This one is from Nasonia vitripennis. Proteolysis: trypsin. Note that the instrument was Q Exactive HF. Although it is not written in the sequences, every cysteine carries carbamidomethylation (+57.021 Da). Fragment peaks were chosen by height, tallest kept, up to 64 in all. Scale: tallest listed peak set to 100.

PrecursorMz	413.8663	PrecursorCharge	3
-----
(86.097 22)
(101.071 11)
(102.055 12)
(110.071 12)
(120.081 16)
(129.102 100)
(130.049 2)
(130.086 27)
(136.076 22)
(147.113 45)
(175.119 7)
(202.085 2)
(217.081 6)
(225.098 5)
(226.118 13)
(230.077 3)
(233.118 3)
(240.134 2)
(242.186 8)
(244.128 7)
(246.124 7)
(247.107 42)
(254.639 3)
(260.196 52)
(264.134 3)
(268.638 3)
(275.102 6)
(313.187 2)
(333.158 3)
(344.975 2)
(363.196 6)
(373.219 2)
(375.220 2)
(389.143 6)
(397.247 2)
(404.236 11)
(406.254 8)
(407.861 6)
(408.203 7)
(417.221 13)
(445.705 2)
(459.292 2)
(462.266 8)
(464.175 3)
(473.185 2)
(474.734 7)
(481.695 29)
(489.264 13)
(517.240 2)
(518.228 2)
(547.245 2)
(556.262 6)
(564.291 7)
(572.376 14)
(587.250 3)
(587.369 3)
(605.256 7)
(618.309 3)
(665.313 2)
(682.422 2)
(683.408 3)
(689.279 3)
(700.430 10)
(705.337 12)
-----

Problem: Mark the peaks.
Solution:
ion	m/z
y1+ +K	147.113
y2+ +L	260.196
y3+ +D	375.220
y4+ +N	489.264
y5+ +E	618.309
y6+ +S	705.337
y7++ +K	417.221
y8++ +D	474.734
y9++ +Y	556.262
b9++	547.245
y1-H2O+	129.102
y1-NH3+	130.086
y2-H2O+	242.186
b2-NH3+	275.102
b3-H2O+	389.143
b4-H2O+	517.240
b4-NH3+	518.228
b5-NH3+	605.256
b8-H2O++	481.695
a1+	101.071
a2+	264.134
precursor-H2O+++	407.861
int(SE)	217.081
int(ND)	230.077
int(DK)	244.128
L/I immonium	86.097
E immonium	102.055
Y immonium	136.076

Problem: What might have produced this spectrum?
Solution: QYDKSENDLK
Confidence: very high
Apparently also in the isolation window: KQLAQIK, charge 2, m/z 414.77; its peaks: y4+ 459.292, y5+ 572.376, b6+ 682.422, y6+ 700.430